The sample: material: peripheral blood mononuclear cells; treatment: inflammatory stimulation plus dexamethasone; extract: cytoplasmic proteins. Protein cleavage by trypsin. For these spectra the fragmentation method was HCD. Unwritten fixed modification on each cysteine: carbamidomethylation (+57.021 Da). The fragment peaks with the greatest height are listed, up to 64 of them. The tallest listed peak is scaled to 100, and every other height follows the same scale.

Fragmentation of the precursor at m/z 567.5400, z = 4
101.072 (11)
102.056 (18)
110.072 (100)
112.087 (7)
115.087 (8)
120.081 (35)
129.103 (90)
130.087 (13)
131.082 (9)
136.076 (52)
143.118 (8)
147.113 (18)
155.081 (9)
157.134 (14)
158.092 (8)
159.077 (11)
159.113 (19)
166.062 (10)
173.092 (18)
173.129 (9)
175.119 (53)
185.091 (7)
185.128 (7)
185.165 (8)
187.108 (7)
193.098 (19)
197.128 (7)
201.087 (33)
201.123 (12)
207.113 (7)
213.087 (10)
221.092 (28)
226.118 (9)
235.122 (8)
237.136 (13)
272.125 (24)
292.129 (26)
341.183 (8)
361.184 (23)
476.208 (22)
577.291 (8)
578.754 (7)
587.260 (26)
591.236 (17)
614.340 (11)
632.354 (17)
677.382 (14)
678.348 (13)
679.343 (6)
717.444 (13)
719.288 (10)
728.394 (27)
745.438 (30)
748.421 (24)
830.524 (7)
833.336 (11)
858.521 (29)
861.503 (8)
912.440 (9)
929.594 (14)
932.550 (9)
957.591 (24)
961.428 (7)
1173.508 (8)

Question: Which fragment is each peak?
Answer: 175.12 (y1 +R), 361.18 (y3 +AD), 476.21 (y4 +D), 591.24 (y5 +D), 719.29 (y6 +Q), 833.34 (y7 +N), 961.43 (y8 +K), 1173.51 (y10 +PD), 587.26 (y10^2+), 632.35 (b5), 745.44 (b6 +I), 858.52 (b7 +L), 957.59 (b8 +V), 158.09 (y1-NH3), 578.75 (y10-NH3^2+), 614.34 (b5-H2O), 717.44 (a6), 830.52 (a7), 929.59 (a8), 341.18 (int(PDK)), 101.07 (imm(Q)), 110.07 (imm(H)), 112.09 (imm(R-NH3)), 120.08 (imm(F))

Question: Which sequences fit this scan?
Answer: FRQLSILVHPDKNQDDADR
Conf.: 90%
Also possible: none

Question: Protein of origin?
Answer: DnaJ homolog subfamily C member 8 (DNAJC8, O75937), residues 77 to 95.

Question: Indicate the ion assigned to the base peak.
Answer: That peak, m/z 110.072, is imm(H): the immonium ion of histidine.